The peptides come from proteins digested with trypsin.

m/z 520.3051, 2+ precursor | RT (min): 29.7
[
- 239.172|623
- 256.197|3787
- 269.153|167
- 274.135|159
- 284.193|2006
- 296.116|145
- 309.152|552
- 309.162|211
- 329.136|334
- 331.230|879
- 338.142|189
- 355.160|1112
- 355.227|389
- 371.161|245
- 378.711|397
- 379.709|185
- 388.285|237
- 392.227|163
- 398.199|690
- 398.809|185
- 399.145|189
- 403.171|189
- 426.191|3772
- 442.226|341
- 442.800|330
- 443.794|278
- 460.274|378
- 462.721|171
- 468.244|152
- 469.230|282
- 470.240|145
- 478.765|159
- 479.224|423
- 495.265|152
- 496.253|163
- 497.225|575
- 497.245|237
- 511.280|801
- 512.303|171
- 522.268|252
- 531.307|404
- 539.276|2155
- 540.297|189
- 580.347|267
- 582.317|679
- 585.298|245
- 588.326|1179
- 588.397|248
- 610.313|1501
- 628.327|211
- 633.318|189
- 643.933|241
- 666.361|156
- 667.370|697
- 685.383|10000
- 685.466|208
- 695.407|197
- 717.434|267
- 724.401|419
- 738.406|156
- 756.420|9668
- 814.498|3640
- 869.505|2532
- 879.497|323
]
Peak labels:
a2+ 256.197
b2+ 284.193
y3+ 331.230
int(PGAE) 355.160
b3+ 355.227
y8++ 378.711
int(PGAEA) 426.191
y4+ 460.274
y5+ 531.307
int(PGAEAI) 539.276
b6+ 580.347
y6+ 588.326
y7-H2O+ 667.370
y7+ 685.383
y8-H2O+ 738.406
y8+ 756.420
y9+ 869.505
Putative IDs:
  [Carbamidomethyl]-LLAPGAEAIK (0.85)
Formula: C47H82N12O14
Explained intensity: 69%
Backbone bonds with an ion: 7 of 9
Observed mass: 1038.596 Da
Order taken from the database: A8-K10